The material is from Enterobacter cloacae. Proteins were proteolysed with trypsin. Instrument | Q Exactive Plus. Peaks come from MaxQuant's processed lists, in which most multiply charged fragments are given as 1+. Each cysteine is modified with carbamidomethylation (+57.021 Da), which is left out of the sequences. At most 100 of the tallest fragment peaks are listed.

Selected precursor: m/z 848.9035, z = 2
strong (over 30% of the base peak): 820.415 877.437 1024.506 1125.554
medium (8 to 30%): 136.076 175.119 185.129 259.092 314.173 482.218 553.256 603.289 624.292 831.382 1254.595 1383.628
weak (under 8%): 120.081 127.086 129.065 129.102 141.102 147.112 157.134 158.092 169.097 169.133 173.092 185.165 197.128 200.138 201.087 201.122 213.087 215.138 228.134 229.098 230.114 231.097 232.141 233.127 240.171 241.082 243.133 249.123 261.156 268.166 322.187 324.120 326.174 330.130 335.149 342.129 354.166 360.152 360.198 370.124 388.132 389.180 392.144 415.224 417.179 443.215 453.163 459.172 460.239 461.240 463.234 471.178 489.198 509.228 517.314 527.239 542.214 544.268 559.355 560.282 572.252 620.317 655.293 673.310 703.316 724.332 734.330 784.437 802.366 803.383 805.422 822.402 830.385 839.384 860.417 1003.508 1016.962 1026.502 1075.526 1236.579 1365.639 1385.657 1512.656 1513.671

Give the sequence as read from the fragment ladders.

The precursor's neutral mass is 1695.792 Da, given m/z 848.9035 and charge 2+.

y ladder, starting at 19.018 for water plus a proton, read from the C-terminus:
y1 175.119: +156.101 = R
y2 322.187: +147.068 = F
y3 482.218: +160.031 = C(+57.02)
y4 553.256: +71.038 = A
y5 624.292: +71.036 = A
y7 820.415: +196.123 = possibly P + V (order not shown)
y8 877.437: +57.022 = G
y9 1024.506: +147.069 = F
y10 1125.554: +101.048 = T
y11 1254.595: +129.041 = E
y12 1383.628: +129.033 = E
Gap between the last y ion and the whole peptide (MH+): 313.17 = a gap that this step does not resolve

b-ion ladder, read starting at the N-terminus, from a single proton (1.007):
b2 185.129: +184.122 = possibly A + L/I (order not shown)
b3 314.173: +129.044 = E
b4 443.215: +129.042 = E
b5 572.252: +129.037 = E
b6 673.310: +101.058 = T

Sequence with mass gaps: <gap 184.122>EEETFG<gap 196.123>AACFR.

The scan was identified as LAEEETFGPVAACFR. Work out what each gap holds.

LA weighs 184.121, for the gap of 184.122.
PV weighs 196.121, for the gap of 196.123.
The whole peptide comes to 1695.793 Da, against 1695.792 measured.

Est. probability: 99%
Peak assignments:
y8: 877.44
y10: 1125.55
y9: 1024.51
y7: 820.42
y11: 1254.60
b2: 185.13
y5: 624.29
y4: 553.26
y1: 175.12
y12: 1383.63
int. EE: 259.09
y3: 482.22
b3: 314.17
int. AE: 201.09
a2: 157.13
int. AEE: 330.13
F immonium: 120.08
int. EE-H2O: 241.08
b4: 443.22
int. AEEE: 459.17
b5: 572.25
b6-H2O: 655.29
b6: 673.31
y11-H2O: 1236.58
int. ET-H2O: 213.09
y12-H2O: 1365.64
y2: 322.19
int. PV-CO: 169.13
int. PVA: 268.17
b7-H2O: 802.37
y8-NH3: 860.42
y7-NH3: 803.38
int. AE-CO: 173.09
int. PV: 197.13
int. ET: 231.10
y1-NH3: 158.09
int. TF: 249.12